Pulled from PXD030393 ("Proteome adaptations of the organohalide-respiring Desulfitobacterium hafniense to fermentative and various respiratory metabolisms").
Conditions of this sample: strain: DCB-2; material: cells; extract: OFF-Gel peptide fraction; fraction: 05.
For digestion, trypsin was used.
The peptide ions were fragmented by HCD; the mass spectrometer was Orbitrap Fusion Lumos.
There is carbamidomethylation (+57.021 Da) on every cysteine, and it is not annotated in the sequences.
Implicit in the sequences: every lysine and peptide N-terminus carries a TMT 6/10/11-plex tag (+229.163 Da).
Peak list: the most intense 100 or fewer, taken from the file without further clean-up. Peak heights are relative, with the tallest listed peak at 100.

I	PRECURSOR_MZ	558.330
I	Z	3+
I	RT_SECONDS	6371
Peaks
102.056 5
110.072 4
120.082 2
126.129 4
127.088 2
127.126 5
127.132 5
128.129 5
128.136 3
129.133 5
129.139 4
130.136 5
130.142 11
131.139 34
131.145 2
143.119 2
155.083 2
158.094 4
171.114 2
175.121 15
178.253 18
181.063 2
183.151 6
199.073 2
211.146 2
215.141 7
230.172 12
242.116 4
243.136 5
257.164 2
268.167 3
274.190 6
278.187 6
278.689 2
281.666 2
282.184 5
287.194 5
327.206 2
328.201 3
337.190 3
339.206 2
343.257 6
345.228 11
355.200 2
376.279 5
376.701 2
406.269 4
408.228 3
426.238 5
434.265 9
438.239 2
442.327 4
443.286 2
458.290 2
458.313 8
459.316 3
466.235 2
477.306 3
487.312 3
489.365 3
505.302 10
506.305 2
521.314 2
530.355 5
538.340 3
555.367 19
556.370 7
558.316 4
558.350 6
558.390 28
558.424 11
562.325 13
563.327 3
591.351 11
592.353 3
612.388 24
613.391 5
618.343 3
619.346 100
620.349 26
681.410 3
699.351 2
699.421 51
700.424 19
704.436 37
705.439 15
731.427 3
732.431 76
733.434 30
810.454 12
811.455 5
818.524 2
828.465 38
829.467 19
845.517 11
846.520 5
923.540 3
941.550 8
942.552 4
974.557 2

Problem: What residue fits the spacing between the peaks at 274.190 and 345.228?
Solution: A gap of 71.038 fits alanine (A), residue mass 71.037.

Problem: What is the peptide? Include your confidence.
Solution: GFAGGLLESGPLAVR (prob. 0.99)

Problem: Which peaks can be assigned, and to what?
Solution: 102.056: Imm-E; 120.082: Imm-F; 126.129: reporter; 127.088: internal GP-CO; 127.126: reporter; 127.132: reporter; 128.129: reporter; 128.136: reporter; 129.133: reporter; 129.139: reporter; 130.136: reporter; 130.142: reporter; 131.139: reporter; 131.145: reporter; 143.119: internal GL-CO; 155.083: internal GP; 158.094: y1-NH3; 171.114: internal GL; 175.121: y1; 183.151: internal PL-CO; 211.146: internal PL; 215.141: internal LE-CO; 230.172: intact tag; 242.116: internal SGP; 243.136: internal LE; 257.164: y2-NH3; 268.167: internal GPL; 274.190: y2; 278.187: y5^2; 278.689: y5^2 13C; 282.184: internal PLA; 287.194: b1; 328.201: y3-NH3; 339.206: internal GPLA; 345.228: y3; 355.200: internal SGPL; 406.269: a2; 434.265: b2; 458.313: y4; 459.316: y4 13C; 477.306: a3; 505.302: b3; 506.305: b3 13C; 538.340: y5-NH3; 555.367: y5; 556.370: y5 13C; 562.325: b4; 563.327: b4 13C; 591.351: a5; 592.353: a5 13C; 612.388: y6; 613.391: y6 13C; 619.346: b5; 620.349: b5 13C; 681.410: y7-H2O; 699.421: y7; 700.424: y7 13C; 704.436: a6; 705.439: a6 13C; 732.431: b6; 733.434: b6 13C; 810.454: y8-H2O; 811.455: y8-H2O 13C; 828.465: y8; 829.467: y8 13C; 845.517: b7; 846.520: b7 13C; 923.540: y9-H2O; 941.550: y9; 942.552: y9 13C; 974.557: b8

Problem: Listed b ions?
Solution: b1, b2, b3, b4, b5, b6, b7 and b8.

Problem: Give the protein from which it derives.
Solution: Methyl-accepting chemotaxis sensory transducer (Dhaf_4636, B8FXN6), residues 157 to 171.